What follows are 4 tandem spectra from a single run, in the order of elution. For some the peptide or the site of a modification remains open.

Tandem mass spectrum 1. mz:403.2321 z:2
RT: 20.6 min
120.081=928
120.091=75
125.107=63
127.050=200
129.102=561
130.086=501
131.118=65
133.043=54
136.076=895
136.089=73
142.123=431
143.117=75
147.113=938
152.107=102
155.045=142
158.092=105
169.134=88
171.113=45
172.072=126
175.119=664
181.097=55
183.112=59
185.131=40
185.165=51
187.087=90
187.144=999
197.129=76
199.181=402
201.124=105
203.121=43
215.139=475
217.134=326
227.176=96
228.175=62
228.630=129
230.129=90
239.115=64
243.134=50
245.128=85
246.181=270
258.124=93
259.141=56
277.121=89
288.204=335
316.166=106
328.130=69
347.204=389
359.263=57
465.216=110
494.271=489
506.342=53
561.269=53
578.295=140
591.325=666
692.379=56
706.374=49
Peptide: ITPFATR
Certainty: 80%
Runners-up: none of these (confidence 20%)
Observed mass: 804.450 Da
Annotation: 120.081 = immonium F, 158.092 = y1-17, 175.119 = y1, 187.144 = a2, 197.129 = b2-18, 215.139 = b2, 259.141 = y2-17, 316.166 = int PFA, 347.204 = y3, 494.271 = y4, 591.325 = y5, 692.379 = y6

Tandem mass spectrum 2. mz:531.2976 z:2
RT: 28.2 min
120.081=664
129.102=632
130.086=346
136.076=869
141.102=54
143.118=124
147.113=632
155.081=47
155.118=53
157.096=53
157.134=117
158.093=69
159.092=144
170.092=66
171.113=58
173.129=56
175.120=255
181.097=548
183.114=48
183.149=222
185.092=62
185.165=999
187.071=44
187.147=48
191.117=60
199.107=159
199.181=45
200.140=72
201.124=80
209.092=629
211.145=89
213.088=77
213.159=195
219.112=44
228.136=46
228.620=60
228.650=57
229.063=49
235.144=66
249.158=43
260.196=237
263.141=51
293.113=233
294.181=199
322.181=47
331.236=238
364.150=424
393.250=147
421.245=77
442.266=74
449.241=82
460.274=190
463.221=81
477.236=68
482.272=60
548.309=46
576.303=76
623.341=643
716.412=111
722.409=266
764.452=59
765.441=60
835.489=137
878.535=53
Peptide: EPLVYEAIK
Certainty: 99%
Modifications: none
Precursor error: +0.2 ppm
Observed mass: 1060.581 Da
Annotation: 129.102 = y1-18, 130.086 = y1-17, 136.076 = immonium Y, 147.113 = y1, 199.107 = a2, 209.092 = b2-18, 260.196 = y2, 322.181 = b3-18, 331.236 = y3, 364.150 = int YEA, 421.245 = b4-18, 442.266 = y4-18, 460.274 = y4, 463.221 = int VYEA, 477.236 = int YEAI, 623.341 = y5, 722.409 = y6, 835.489 = y7

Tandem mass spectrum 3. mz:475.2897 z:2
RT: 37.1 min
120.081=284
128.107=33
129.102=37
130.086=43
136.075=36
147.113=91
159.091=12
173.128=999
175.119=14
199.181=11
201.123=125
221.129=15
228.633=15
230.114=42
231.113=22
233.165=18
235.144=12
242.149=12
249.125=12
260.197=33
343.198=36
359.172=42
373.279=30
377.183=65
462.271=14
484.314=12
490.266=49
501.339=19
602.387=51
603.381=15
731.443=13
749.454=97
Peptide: SLFTQLIK
Certainty: 98%
Modifications: none
Precursor error: +0.5 ppm
Observed mass: 948.565 Da
Annotation: 120.081 = immonium F, 129.102 = y1-18, 130.086 = y1-17, 147.113 = y1, 173.128 = a2, 201.123 = b2, 221.129 = int FT-28, 230.114 = int TQ, 231.113 = int FT-18, 242.149 = int QL, 249.125 = int FT, 260.197 = y2, 343.198 = int TQL, 359.172 = int FTQ-18, 373.279 = y3, 377.183 = int FTQ, 484.314 = y4-17, 490.266 = int LFTQ, 501.339 = y4, 602.387 = y5, 731.443 = y6-18, 749.454 = y6

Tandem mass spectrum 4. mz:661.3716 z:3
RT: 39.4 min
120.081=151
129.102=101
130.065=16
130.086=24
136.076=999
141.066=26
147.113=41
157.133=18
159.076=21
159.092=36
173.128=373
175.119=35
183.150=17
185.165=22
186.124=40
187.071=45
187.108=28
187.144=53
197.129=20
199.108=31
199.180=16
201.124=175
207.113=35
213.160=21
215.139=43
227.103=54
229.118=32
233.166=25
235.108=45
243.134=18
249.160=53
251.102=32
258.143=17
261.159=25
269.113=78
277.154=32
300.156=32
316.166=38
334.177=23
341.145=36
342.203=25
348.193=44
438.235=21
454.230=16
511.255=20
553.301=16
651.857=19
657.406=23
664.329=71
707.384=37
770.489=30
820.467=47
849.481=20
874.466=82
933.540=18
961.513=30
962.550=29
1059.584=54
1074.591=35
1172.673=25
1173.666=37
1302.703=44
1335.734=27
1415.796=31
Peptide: SLVSFIYIGKPLPEYQK
Certainty: 95%
Modifications: none
Precursor error: +0.3 ppm
Observed mass: 1981.093 Da
Annotation: 120.081 = immonium F, 129.102 = y1-18, 130.086 = y1-17, 136.076 = immonium Y, 147.113 = y1, 173.128 = a2, 185.165 = int LV-28, 186.124 = int GK, 187.108 = int VS, 199.108 = int PE-28, 201.124 = b2, 207.113 = int SF-28, 213.160 = int LV, 227.103 = int PE, 233.166 = int FI-28, 235.108 = int SF, 249.160 = int IY-28, 258.143 = y2-17, 261.159 = int FI, 277.154 = int IY, 316.166 = int VSF-18, 334.177 = int VSF, 348.193 = int SFI, 438.235 = y3, 511.255 = int SFIY, 664.329 = y5, 874.466 = y7, 1059.584 = y9, 1172.673 = y10, 1335.734 = y11

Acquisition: Proteolysis: trypsin. Instrument: Q Exactive HF, HCD.